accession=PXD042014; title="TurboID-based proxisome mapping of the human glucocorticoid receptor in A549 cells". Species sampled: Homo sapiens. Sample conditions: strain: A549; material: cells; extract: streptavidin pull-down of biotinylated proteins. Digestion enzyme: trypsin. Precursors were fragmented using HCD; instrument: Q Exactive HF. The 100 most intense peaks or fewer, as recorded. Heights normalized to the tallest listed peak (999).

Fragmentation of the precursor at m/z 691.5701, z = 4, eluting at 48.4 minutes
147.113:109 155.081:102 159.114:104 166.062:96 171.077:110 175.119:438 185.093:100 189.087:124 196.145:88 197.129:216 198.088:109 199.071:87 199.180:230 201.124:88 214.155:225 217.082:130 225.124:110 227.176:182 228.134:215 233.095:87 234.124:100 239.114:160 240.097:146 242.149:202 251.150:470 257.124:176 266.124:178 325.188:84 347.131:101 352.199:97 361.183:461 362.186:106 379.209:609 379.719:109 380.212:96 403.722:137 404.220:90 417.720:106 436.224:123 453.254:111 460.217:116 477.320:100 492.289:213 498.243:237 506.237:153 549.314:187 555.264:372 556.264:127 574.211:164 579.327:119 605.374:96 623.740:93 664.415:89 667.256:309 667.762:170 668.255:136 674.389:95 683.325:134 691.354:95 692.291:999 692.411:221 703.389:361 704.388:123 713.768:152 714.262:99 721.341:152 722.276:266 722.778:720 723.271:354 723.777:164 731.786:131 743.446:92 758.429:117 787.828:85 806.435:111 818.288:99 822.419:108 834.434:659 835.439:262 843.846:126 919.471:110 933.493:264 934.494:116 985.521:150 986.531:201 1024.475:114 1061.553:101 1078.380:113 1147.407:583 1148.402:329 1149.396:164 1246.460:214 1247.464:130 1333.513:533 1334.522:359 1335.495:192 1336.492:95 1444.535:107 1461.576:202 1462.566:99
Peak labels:
  155.081 internal GP
  175.119 y1
  214.155 internal QI-CO
  228.134 internal VQ
  242.149 internal QI
  251.150 b2
  257.124 internal QQ
  266.124 internal HQ
  325.188 internal IGPG
  352.199 b7++
  361.183 y3
  362.186 y3 iso1
  379.209 b3
  380.212 b3 iso1
  417.720 b8++
  492.289 b4
  498.243 y4
  549.314 b5
  555.264 y5
  556.264 y5 iso1
  574.211 y10++
  623.740 y11++
  667.256 y12++
  667.762 y12++ iso1
  683.325 y6
  703.389 b7
  704.388 b7 iso1
  722.276 y13-H2O++
  722.778 y13-NH3++
  787.828 y14++
  806.435 a8
  834.434 b8
  835.439 b8 iso1
  933.493 b9
  934.494 b9 iso1
  1061.553 b10
  1147.407 y10
  1148.402 y10 iso1
  1149.396 y10 iso2
  1246.460 y11
  1247.464 y11 iso1
  1333.513 y12
  1334.522 y12 iso1
  1444.535 y13-NH3
  1461.576 y13
Top hit: IHQIGPGMVQQIQSVCM(+15.99)E(-18.01)CQGHGER
Estimated probability: 85%
Alternatives: other (15%)
Molecular formula: C113H183N37O36S4
Precursor error: +0.1 ppm
Cleavages seen: 18 of 24
From protein: DnaJ homolog subfamily A member 1 (DNAJA1, P31689)
Residues: 162-186
Taxon: Homo sapiens